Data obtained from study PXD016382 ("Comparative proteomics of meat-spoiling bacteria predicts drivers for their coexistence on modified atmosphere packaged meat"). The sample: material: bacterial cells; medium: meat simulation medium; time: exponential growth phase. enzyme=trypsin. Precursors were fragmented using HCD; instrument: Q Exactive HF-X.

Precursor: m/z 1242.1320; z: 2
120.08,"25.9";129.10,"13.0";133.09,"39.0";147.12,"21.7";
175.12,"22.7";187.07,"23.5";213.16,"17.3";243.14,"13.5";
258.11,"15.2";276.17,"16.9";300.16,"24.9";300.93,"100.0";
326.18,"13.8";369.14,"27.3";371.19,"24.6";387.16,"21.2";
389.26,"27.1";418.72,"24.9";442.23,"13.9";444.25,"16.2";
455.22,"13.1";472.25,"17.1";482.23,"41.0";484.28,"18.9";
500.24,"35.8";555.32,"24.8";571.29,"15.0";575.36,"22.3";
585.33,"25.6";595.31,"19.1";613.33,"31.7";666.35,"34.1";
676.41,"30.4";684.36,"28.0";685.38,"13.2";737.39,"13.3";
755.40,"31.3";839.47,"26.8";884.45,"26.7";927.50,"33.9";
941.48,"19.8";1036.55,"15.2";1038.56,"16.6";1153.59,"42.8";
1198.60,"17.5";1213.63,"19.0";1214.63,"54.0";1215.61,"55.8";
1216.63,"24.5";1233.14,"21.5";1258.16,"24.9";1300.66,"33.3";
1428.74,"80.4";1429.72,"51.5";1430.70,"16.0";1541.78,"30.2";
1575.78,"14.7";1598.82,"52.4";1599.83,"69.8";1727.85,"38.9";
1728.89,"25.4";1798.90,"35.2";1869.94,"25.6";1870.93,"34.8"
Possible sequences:
  EAGELLAAEGIQFDQAYTSVLTR at M+1	80%
  EAGELLAAEGIQ(deam)FDQAYTSVLTR	10%
Either deamidation, or the instrument picked a heavier isotope.
Neutral mass: 2482.249 Da (M+1 peak)
Ion assignments, taking the likeliest candidate:
120.08,"25.9" (imm(F));129.10,"13.0" (?);133.09,"39.0" (?);147.12,"21.7" (?);
175.12,"22.7" (y1);187.07,"23.5" (internal GE);213.16,"17.3" (internal VL);243.14,"13.5" (internal EL);
258.11,"15.2" (b3);276.17,"16.9" (y2);300.16,"24.9" (internal GEL);300.93,"100.0" (?);
326.18,"13.8" (?);369.14,"27.3" (b4-H2O);371.19,"24.6" (internal AGEL);387.16,"21.2" (b4);
389.26,"27.1" (y3);418.72,"24.9" (?);442.23,"13.9" (?);444.25,"16.2" (?);
455.22,"13.1" (?);472.25,"17.1" (?);482.23,"41.0" (b5-H2O);484.28,"18.9" (?);
500.24,"35.8" (b5);555.32,"24.8" (?);571.29,"15.0" (?);575.36,"22.3" (y5);
585.33,"25.6" (a6);595.31,"19.1" (b6-H2O);613.33,"31.7" (b6);666.35,"34.1" (b7-H2O);
676.41,"30.4" (y6);684.36,"28.0" (b7);685.38,"13.2" (?);737.39,"13.3" (b8-H2O);
755.40,"31.3" (b8);839.47,"26.8" (y7);884.45,"26.7" (b9);927.50,"33.9" (?);
941.48,"19.8" (b10);1036.55,"15.2" (b11-H2O);1038.56,"16.6" (y9);1153.59,"42.8" (y10);
1198.60,"17.5" (?);1213.63,"19.0" (?);1214.63,"54.0" (?);1215.61,"55.8" (?);
1216.63,"24.5" (?);1233.14,"21.5" (precursor-NH3²⁺);1258.16,"24.9" (?);1300.66,"33.3" (y11);
1428.74,"80.4" (y12);1429.72,"51.5" (?);1430.70,"16.0" (?);1541.78,"30.2" (y13);
1575.78,"14.7" (?);1598.82,"52.4" (y14);1599.83,"69.8" (y14 iso1);1727.85,"38.9" (y15);
1728.89,"25.4" (?);1798.90,"35.2" (y16);1869.94,"25.6" (y17);1870.93,"34.8" (y17 iso1)